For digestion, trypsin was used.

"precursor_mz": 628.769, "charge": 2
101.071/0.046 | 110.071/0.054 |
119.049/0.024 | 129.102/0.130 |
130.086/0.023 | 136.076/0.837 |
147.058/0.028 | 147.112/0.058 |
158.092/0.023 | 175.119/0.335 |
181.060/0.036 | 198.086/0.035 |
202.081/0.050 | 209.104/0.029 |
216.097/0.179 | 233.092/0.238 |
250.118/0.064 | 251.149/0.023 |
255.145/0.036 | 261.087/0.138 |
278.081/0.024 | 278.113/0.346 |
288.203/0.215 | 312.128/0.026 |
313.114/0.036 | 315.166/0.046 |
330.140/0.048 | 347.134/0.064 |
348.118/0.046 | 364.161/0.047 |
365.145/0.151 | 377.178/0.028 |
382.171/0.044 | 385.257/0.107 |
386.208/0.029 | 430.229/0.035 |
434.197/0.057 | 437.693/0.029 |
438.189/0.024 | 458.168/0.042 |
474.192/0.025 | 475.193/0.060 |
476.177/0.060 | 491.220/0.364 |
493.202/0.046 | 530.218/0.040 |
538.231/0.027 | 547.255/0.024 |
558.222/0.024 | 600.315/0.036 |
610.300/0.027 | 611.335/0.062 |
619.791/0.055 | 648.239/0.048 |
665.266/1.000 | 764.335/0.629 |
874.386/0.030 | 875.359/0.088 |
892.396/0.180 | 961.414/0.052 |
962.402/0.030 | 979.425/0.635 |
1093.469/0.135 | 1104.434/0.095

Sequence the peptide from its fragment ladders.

The precursor, m/z 628.769 with charge state 2+, has neutral mass 1255.523 Da.

y series, C-terminal end first, starting from the mass of water plus a proton (19.018):
y1 175.119: +156.101 = R
y3 377.178: +202.059 = a gap that could be A + M, or D + S
y4 434.197: +57.019 = G
y5 491.220: +57.023 = G
y 665.266: +174.046 = a gap consistent with S + S
y 764.335: +99.069 = V
y 892.396: +128.061 = Q
y 979.425: +87.029 = S
y 1093.469: +114.044 = N
Gap between the last y ion and the whole peptide (MH+): 163.06 = Y

b ladder, read from the N-terminal end, beginning with a proton (1.007):
b2 278.113: +277.106 = a gap that could be N + Y
b3 365.145: +87.032 = S
b4 493.202: +128.057 = Q

Result: YNSQV<gap 174.046>GG<gap 202.059>R, incomplete where a mass is shown.

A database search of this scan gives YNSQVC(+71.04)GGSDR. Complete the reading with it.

Gap 174.046 -> C(+71.04) (174.046)
Gap 202.059 -> SD (202.059)
Total: 1255.525 Da calculated, 1255.523 Da from the precursor.

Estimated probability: 0.90
Identified fragments: 175.119 y(1) | 377.178 y(3) | 434.197 y(4) | 491.220 y(5) | 665.266 y(6) | 764.335 y(7) | 892.396 y(8) | 979.425 y(9) | 1093.469 y(10) | 278.113 b(2) | 365.145 b(3) | 493.202 b(4) | 158.092 y(1)-NH3 | 474.192 y(5)-NH3 | 648.239 y(6)-NH3 | 874.386 y(8)-H2O | 875.359 y(8)-NH3 | 437.693 y(8)-H2O++ | 438.189 y(8)-NH3++ | 961.414 y(9)-H2O | 962.402 y(9)-NH3 | 538.231 y(10)-H2O++ | 261.087 b(2)-NH3 | 347.134 b(3)-H2O | 348.118 b(3)-NH3 | 475.193 b(4)-H2O | 476.177 b(4)-NH3 | 250.118 a(2) | 198.086 SQ-H2O internal | 202.081 NS internal | 216.097 SQ internal | 312.128 NSQ-H2O internal | 315.166 SQV internal | 330.140 NSQ internal | 101.071 imm(Q) | 136.076 imm(Y)